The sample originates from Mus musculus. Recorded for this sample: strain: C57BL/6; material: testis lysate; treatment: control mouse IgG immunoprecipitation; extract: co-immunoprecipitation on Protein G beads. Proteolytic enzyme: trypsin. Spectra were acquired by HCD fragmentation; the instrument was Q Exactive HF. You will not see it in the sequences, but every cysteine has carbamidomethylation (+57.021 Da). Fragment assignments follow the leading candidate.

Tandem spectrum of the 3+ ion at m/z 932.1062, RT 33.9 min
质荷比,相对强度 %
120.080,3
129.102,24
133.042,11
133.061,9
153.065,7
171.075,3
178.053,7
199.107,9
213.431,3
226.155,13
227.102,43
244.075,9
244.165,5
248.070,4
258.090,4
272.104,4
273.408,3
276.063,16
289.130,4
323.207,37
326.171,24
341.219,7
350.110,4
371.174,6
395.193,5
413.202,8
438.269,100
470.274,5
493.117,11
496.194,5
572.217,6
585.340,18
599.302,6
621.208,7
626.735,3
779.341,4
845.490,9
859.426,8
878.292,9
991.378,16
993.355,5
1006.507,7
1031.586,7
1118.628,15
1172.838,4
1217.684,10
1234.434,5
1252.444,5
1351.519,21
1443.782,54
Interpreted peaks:
* 244.165 = y2
* 341.219 = y3
* 438.269 = y4
* 585.340 = y5
* 845.490 = y7
* 1031.586 = y9
* 1118.628 = y10
* 1217.684 = y11
* 1443.782 = y13
* 276.063 = b2
* 493.117 = b4
* 621.208 = b5
* 878.292 = b7
* 991.378 = b8
* 496.194 = b8^2
* 1252.444 = b10
* 626.735 = b10^2
* 1351.519 = b11
* 226.155 = y2-H2O
* 323.207 = y3-H2O
* 1234.434 = b10-H2O
* 248.070 = a2
* 199.107 = int PE-CO
* 227.102 = int PE
* 258.090 = int PC
* 289.130 = int CK
* 326.171 = int VPE
* 371.174 = int PCI
* 413.202 = int PEVS
* 470.274 = int FPPK
* 599.302 = int PEVSSV
* 120.080 = immonium F
* 133.042 = immonium C(cam)
Best candidate: DCGCKPCICTVPEVSSVFIFPPKP
Confidence in the match: confident, 99%
Mods: only the fixed ones | Intensity explained: 82% | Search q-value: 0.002